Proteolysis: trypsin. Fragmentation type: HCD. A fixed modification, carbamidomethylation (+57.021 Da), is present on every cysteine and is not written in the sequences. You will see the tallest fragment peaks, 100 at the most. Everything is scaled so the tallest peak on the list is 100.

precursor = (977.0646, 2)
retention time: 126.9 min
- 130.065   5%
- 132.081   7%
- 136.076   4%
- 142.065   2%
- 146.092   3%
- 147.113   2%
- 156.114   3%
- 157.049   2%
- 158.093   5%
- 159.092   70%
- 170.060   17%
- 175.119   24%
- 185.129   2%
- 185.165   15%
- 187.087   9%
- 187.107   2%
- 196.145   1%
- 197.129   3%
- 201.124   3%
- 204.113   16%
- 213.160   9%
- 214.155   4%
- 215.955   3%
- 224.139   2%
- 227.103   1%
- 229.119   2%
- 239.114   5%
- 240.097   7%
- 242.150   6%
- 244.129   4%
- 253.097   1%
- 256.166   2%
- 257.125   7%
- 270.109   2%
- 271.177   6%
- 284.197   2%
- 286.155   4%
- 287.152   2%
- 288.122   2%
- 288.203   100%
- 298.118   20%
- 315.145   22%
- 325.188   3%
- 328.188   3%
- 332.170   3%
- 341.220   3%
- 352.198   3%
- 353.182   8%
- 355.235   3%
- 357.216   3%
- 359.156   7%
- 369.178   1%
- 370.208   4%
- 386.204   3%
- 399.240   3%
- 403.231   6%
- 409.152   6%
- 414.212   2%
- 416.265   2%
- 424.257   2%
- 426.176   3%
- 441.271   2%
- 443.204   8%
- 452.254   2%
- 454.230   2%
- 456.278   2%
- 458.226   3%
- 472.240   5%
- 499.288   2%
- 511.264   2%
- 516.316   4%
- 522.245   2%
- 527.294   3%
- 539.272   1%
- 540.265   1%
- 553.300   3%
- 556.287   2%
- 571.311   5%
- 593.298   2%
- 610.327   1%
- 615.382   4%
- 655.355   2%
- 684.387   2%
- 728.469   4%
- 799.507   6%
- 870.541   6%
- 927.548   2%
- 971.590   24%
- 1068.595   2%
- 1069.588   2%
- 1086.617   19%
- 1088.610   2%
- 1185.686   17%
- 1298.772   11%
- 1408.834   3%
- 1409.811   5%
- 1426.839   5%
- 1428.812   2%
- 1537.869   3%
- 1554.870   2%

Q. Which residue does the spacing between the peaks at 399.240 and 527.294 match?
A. Peak-to-peak difference 128.054; matches glutamine (Q), residue mass 128.059.

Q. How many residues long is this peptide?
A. It contains 17 residues.

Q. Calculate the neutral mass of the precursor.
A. The expression (m/z − 1.00728) × 2 evaluates to 1952.115 Da.

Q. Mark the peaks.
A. 175.119 = y1 +R, 288.203 = y2 +L, 403.231 = y3 +D, 516.316 = y4 +I, 615.382 = y5 +V, 728.469 = y6 +L, 799.507 = y7 +A, 870.541 = y8 +A, 971.590 = y9 +T, 1086.617 = y10 +D, 1185.686 = y11 +V, 1298.772 = y12 +L, 1426.839 = y13 +Q, 213.160 = b2 +LV, 399.240 = b3 +W, 527.294 = b4 +Q, 655.355 = b5 +Q, 158.093 = y1-NH3, 271.177 = y2-NH3, 386.204 = y3-NH3, 499.288 = y4-NH3, 1068.595 = y10-H2O, 1069.588 = y10-NH3, 1408.834 = y13-H2O, 1409.811 = y13-NH3, 1537.869 = y14-NH3, 185.165 = a2, 185.129 = internal-AL, 201.124 = internal-ID-CO, 214.155 = internal-QL-CO, 229.119 = internal-ID, 242.150 = internal-QL, 244.129 = internal-TAA, 256.166 = internal-AAL, 257.125 = internal-QQ, 270.109 = internal-DTA-H2O, 284.197 = internal-ALV, 286.155 = internal-VW, 287.152 = internal-WQ-CO, 288.122 = internal-DTA, 315.145 = internal-WQ, 328.188 = internal-LVD, 341.220 = internal-QLV, 355.235 = internal-AALV, 357.216 = internal-TAAL, 359.156 = internal-DTAA, 370.208 = internal-QQL, 414.212 = internal-VWQ, 441.271 = internal-LVID, 443.204 = internal-WQQ, 556.287 = internal-WQQL, 159.092 = imm W

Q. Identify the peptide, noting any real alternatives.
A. LVWQQLVDTAALVIDLR 99%

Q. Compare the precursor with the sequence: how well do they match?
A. By calculation the m/z is 977.0620, which means an error of +2.6 ppm.

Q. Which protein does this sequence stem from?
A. Retinol-binding protein 3 (RBP3, P10745), residues 767 to 783.

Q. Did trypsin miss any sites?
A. None were missed.